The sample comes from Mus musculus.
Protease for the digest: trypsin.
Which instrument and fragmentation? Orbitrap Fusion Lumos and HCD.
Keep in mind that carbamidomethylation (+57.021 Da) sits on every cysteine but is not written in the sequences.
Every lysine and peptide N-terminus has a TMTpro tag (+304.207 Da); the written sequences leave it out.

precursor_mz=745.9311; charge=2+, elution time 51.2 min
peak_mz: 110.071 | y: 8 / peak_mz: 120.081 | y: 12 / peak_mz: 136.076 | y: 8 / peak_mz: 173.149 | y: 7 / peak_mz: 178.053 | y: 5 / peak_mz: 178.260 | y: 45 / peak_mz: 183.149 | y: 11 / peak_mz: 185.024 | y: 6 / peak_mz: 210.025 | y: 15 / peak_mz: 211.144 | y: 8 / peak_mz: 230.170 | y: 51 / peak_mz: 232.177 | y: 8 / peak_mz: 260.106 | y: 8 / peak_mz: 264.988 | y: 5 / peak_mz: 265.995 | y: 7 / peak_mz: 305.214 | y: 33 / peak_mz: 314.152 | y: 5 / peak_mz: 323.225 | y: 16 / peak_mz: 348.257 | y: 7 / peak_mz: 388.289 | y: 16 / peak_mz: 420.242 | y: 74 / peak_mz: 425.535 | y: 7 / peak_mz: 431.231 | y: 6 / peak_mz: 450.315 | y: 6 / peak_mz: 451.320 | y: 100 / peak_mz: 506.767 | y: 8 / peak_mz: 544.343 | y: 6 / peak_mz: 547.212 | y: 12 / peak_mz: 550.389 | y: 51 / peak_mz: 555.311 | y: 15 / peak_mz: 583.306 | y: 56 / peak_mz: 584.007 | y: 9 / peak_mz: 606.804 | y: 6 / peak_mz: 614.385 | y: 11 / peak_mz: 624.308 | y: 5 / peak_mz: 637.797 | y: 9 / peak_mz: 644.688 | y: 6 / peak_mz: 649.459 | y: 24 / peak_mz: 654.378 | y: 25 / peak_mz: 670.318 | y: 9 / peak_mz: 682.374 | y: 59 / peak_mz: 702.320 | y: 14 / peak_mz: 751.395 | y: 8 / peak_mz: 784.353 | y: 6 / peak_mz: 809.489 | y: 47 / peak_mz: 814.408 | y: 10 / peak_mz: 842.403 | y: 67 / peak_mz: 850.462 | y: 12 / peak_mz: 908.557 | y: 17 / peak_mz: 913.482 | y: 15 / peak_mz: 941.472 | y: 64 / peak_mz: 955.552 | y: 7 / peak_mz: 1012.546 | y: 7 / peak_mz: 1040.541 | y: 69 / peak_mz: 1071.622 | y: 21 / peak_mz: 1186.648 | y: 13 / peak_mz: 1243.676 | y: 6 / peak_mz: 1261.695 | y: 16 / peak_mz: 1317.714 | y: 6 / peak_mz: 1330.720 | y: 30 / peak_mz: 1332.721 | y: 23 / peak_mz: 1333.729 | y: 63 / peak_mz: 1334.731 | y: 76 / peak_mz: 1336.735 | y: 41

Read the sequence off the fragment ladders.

Precursor m/z 745.9311, charge 2+, neutral mass 1489.848 Da.

y ladder, read from the C-terminal end, beginning with water plus a proton (19.018):
y1 451.320: +432.302 = K(+304.21)
y2 550.389: +99.069 = V
y3 649.459: +99.070 = V
y4 809.489: +160.030 = C(+57.02)
y5 908.557: +99.068 = V
y6 1071.622: +163.065 = Y
Gap between the last y ion and the whole peptide (MH+): 419.23 = D with the terminal +304.21

For the b series, read from the N-terminus and start from a proton (1.007):
b1 420.242: +419.235 = D with the terminal +304.21
b2 583.306: +163.064 = Y
b3 682.374: +99.068 = V
b4 842.403: +160.029 = C(+57.02)
b5 941.472: +99.069 = V
b6 1040.541: +99.069 = V
Mass difference, last b ion to MH+ minus H2O: 432.30 = K(+304.21)

The match is the peptide DYVCVVK. Its calculated mass is 1489.846 Da.

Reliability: confident, 99%
Fragment ions:
136.076: Imm-Y
260.106: internal-VC
305.214: tag ion
420.242: b(1)
451.320: y(1)
550.389: y(2)
555.311: a(2)
583.306: b(2)
649.459: y(3)
654.378: a(3)
682.374: b(3)
809.489: y(4)
814.408: a(4)
842.403: b(4)
908.557: y(5)
913.482: a(5)
941.472: b(5)
1012.546: a(6)
1040.541: b(6)
1071.622: y(6)